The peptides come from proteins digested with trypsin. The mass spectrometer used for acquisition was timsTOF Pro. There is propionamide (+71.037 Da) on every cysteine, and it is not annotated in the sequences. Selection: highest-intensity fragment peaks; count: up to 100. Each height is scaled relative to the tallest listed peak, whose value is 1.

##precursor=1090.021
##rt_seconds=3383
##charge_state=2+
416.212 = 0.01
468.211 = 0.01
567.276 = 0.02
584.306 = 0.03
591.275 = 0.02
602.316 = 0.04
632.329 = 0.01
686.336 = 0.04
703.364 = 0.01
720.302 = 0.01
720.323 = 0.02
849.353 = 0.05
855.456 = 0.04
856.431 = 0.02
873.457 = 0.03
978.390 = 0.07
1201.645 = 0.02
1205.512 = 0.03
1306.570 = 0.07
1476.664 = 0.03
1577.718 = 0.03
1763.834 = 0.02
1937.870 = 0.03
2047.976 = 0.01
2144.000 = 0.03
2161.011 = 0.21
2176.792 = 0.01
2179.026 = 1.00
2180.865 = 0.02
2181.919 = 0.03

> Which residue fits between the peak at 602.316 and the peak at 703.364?
The match is threonine (T): gap 101.048, residue mass 101.048.

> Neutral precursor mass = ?
(m/z − 1.00728) × 2 = 2178.027 Da.

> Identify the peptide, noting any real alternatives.
QLSSSVTGLTNIEEENCQR
Confidence in the match: secure

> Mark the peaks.
416.212 is b4 | 584.306 is b6-H2O | 591.275 is y4 | 602.316 is b6 | 686.336 is b7-NH3 | 703.364 is b7 | 720.302 is y5 | 849.353 is y6 | 855.456 is b9-H2O | 856.431 is b9-NH3 | 873.457 is b9 | 978.390 is y7 | 1201.645 is b12 | 1205.512 is y9 | 1306.570 is y10 | 1476.664 is y12 | 1577.718 is y13 | 1763.834 is y15 | 1937.870 is y17 | 2179.026 is precursor